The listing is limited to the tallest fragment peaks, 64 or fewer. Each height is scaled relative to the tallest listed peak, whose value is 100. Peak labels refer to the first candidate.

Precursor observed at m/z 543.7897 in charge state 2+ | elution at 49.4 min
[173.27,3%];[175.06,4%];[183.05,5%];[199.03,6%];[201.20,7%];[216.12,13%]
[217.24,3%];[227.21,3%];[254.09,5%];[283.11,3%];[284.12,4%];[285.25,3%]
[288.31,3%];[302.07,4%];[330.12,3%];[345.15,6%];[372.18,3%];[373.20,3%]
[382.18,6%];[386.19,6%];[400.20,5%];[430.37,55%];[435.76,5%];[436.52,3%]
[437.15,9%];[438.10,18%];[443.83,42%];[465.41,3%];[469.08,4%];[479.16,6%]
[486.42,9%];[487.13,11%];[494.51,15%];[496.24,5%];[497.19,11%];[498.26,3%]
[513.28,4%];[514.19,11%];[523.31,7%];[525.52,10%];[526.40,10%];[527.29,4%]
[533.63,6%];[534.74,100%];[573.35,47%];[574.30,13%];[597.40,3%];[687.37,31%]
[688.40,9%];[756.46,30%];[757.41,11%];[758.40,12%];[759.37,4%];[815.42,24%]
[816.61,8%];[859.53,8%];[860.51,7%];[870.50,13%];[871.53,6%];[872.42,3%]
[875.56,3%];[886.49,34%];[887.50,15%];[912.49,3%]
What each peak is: parent-H2O++ = 534.74, y5+ = 573.35, y9++ = 443.83, y9+ = 886.49, y6+ = 687.37, y8+ = 815.42, y10++ = 494.51, y9+ M+1 = 887.50, y5+ M+1 = 574.30, y7+ = 758.40, b6+ = 514.19, b6-NH3+ = 497.19, y6+ M+1 = 688.40, y8+ M+1 = 816.61, b2+ = 201.20, y3+ = 345.15, b5-H2O+ = 382.18, b5+ = 400.20, b3-H2O+ = 254.09, b6-H2O+ = 496.24, b2-H2O+ = 183.05, y1+ = 175.06, y7+ M+1 = 759.37, b10+ = 912.49, b6-NH3+ M+1 = 498.26, y2+ = 288.31
Rank 1: VTAGANPMGIR
Reliability: secure, 99%
Alternative assignments: none
Mods: none
Theoretical neutral mass: 1085.5652 Da
Matched intensity: 59%
Backbone bonds with an ion: 9 of 10
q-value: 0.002
Organism: Thermaerobacillus caldiproteolyticus
Residues whose order the peaks leave open: P7-M8

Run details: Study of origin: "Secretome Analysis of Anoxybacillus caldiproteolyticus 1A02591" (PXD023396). Sample species: Thermaerobacillus caldiproteolyticus. Sample details: strain: 1A02591; material: culture supernatant (secretome); medium: casein medium (0.3% casein, 0.2% yeast extract, artificial seawater, pH 7.5); time: 12 h growth at 55°C; extract: TCA/acetone precipitated proteins, trypsin digest; genome: JAEILW000000000. Enzyme used for proteolysis: trypsin. Note that the data were acquired on LTQ Orbitrap Elite with CID fragmentation. The fragment scans are low resolution (about ±0.5 m/z).